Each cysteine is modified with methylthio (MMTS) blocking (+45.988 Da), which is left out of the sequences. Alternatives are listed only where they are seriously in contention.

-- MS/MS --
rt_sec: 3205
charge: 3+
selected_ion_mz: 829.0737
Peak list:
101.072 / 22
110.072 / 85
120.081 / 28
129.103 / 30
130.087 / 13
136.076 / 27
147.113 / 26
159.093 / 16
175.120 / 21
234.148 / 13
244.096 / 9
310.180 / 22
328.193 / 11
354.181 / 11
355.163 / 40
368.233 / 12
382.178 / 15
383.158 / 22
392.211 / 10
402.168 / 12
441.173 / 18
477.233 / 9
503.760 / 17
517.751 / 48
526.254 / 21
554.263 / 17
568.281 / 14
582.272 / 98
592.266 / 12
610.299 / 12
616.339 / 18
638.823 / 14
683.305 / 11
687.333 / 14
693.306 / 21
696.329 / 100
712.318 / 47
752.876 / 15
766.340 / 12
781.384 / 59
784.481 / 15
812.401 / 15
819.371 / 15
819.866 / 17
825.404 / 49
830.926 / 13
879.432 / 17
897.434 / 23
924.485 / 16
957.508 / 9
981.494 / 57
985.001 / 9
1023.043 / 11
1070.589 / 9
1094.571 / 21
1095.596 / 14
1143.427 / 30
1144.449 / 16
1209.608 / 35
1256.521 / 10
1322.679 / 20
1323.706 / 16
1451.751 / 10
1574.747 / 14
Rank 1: TSDHIETLHEIDLGVIGESEYK
P(correct): 0.99
Molecular formula: C108H169N27O40; Organism: Saccharomyces cerevisiae; Measured neutral mass: 2484.199 Da; Specificity: one end was not made by the enzyme; Residues whose order the peaks leave open: T1-H4, T7-L8, G17-E18, S19-E20
Fragment ions: y1 at 147.113 | y2 at 310.180 | y4 at 526.254 | y6 at 712.318 | y7 at 825.404 | y8 at 924.485 | y9 at 981.494 | y10 at 1094.571 | y11 at 1209.608 | y12 at 1322.679 | y13 at 1451.751 | y18++ at 1023.043 | b4 at 441.173 | b5 at 554.263 | b6 at 683.305 | b8 at 897.434 | b9++ at 517.751 | b10++ at 582.272 | b11++ at 638.823 | b12++ at 696.329 | b13++ at 752.876 | b14++ at 781.384 | b15++ at 830.926 | y1-H2O at 129.103 | y1-NH3 at 130.087 | b7-H2O at 766.340 | b8-H2O at 879.432 | b12-H2O++ at 687.333 | imm. H at 110.072 | imm. Y at 136.076

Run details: Organism: Saccharomyces cerevisiae. Experimental condition: material: mitochondria; method: Orbitrap Exploris 480, DDA positive mode. The protein sample was treated with trypsin for digestion.